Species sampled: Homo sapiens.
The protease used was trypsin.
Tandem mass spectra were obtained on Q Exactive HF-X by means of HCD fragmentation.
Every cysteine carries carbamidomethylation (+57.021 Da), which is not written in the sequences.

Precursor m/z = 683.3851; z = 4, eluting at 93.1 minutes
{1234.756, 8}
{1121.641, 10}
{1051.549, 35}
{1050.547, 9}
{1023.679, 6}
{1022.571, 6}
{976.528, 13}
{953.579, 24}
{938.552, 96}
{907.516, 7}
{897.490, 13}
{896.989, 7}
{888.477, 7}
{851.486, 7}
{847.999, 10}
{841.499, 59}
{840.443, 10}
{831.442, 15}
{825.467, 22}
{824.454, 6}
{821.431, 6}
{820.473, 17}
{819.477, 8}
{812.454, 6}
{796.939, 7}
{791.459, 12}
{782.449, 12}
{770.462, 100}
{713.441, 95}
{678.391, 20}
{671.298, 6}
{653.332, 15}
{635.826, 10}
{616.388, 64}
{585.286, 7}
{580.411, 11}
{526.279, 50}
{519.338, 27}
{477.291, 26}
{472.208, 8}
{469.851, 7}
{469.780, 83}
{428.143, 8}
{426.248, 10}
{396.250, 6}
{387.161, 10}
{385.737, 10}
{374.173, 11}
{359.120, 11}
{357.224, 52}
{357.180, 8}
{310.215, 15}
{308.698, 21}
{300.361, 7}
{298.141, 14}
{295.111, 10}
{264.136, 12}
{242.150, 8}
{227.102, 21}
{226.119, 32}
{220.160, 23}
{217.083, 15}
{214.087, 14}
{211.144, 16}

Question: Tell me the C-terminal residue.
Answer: Arginine, written R.

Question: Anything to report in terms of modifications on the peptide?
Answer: Yes. Reportable: a SILAC label on K2, phosphorylation on S3, a SILAC label on K6 and a heavy SILAC label on R25.

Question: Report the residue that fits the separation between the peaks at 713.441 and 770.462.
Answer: The distance between the peaks is 57.021, which fits the residue mass of glycine (G), 57.021.

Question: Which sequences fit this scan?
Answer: SK[Label:2H(4)]S[Phospho]PPK[Label:2H(4)]VPIVIQDDSLPAGPPPQIR[Label:13C(6)]
Estimated confidence: probable

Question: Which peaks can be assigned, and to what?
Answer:
* 211.144 = int. PI
* 220.160 = b2+
* 226.119 = int. PQ
* 242.150 = b5-H3PO4++
* 308.698 = y5++
* 310.215 = int. VPI
* 357.180 = int. IQD
* 357.224 = y6++
* 359.120 = int. QDD
* 385.737 = y7++
* 387.161 = b3+
* 469.780 = y9++
* 519.338 = y4+
* 616.388 = y5+
* 713.441 = y6+
* 770.462 = y7+
* 791.459 = b15-H3PO4++
* 812.454 = b7+
* 831.442 = b15-H2O++
* 840.443 = b15++
* 841.499 = y8+
* 847.999 = b16-H3PO4++
* 888.477 = b16-NH3++
* 896.989 = b16++
* 897.490 = b16++ iso1
* 938.552 = y9+
* 1023.679 = b10-H3PO4+

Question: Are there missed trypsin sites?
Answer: Missed cleavages: none.

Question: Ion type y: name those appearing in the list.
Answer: y4, y5, y6, y7, y8 and y9.